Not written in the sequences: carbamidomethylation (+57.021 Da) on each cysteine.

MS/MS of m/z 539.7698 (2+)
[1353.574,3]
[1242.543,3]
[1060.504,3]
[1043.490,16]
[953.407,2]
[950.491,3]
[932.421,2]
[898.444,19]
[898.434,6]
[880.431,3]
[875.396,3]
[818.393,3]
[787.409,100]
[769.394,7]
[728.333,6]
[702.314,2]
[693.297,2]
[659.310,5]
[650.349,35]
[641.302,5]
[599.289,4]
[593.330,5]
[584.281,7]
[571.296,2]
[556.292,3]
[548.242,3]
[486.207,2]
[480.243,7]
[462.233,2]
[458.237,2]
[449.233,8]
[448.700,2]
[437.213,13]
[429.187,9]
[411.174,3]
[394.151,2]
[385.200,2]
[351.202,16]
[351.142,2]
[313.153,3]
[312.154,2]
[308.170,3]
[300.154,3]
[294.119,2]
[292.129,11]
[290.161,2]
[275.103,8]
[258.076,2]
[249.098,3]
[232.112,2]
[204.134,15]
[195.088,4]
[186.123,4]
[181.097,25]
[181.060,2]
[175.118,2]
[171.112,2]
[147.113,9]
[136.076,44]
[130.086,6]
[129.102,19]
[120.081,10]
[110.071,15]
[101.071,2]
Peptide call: YQHGLEFGK
Posterior probability: 0.99
Calculated monoisotopic mass: 1077.5243 Da; Mass error: +0.7 ppm; Bonds covered: 8 of 8; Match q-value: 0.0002; Observed mass: 1077.525 Da
Fragment matches: Q immonium (101.071) | H immonium (110.071) | F immonium (120.081) | y1-H2O (129.102) | y1-NH3 (130.086) | Y immonium (136.076) | y1 (147.113) | internal GL (171.112) | y2-H2O (186.123) | internal HG (195.088) | y2 (204.134) | y4-NH3++ (232.112) | b2-NH3 (275.103) | b2 (292.129) | b5++ (300.154) | internal HGL (308.170) | y3 (351.202) | y7-H2O++ (385.200) | b3-H2O (411.174) | b3 (429.187) | internal HGLE (437.213) | y8-H2O++ (449.233) | y8++ (458.237) | y4-H2O (462.233) | y4 (480.243) | b4 (486.207) | a5 (571.296) | y5 (593.330) | b5 (599.289) | y6 (650.349) | b6 (728.333) | y7-H2O (769.394) | y7 (787.409) | b7 (875.396) | y8-NH3 (898.444) | b8 (932.421)

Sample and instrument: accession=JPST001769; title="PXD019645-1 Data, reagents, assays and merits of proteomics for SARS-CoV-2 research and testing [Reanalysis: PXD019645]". The proteins were cleaved with trypsin. Which instrument? Orbitrap Fusion Lumos.